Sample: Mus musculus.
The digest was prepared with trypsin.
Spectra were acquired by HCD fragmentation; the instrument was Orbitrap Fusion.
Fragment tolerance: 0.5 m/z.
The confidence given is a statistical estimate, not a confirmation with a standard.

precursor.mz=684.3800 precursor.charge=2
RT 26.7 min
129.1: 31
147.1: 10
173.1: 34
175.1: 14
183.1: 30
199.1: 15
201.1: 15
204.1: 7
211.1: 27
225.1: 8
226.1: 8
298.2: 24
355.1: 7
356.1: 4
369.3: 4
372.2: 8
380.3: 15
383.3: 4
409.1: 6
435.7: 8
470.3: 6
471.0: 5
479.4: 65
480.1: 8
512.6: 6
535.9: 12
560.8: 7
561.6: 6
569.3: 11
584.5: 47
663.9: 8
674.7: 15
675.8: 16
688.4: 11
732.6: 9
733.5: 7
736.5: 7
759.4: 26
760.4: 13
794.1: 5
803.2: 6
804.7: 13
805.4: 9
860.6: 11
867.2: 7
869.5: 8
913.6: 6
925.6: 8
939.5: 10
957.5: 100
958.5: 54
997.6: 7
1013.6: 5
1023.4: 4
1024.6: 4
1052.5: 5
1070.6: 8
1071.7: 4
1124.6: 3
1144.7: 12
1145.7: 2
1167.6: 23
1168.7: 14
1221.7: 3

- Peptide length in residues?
  It contains 12 residues.

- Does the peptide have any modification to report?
  No modifications to list.

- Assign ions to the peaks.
  175.1 = y1 +R, 759.4 = y6, 380.3 = y6^2+, 860.6 = y7 +T, 957.5 = y8 +P, 479.4 = y8^2+, 1070.6 = y9 +L, 535.9 = y9^2+, 1167.6 = y10 +P, 584.5 = y10^2+, 201.1 = b2 +SL, 298.2 = b3 +P, 939.5 = y8-H2O, 470.3 = y8-H2O^2+, 1052.5 = y9-H2O, 183.1 = b2-H2O, 688.4 = b7-H2O, 173.1 = a2, 383.3 = a4, 760.4 = y6 M+1, 958.5 = y8 M+1, 1071.7 = y9 M+1, 1168.7 = y10 M+1

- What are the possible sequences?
  SLPLPTPEEKTR
Assignment confidence: 0.99
Other candidates: none in contention

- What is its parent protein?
  NHS-like protein 1 (Nhsl1, Q8CAF4), residues 197 to 208.

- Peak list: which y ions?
  y1, y6, y7, y8, y9 and y10.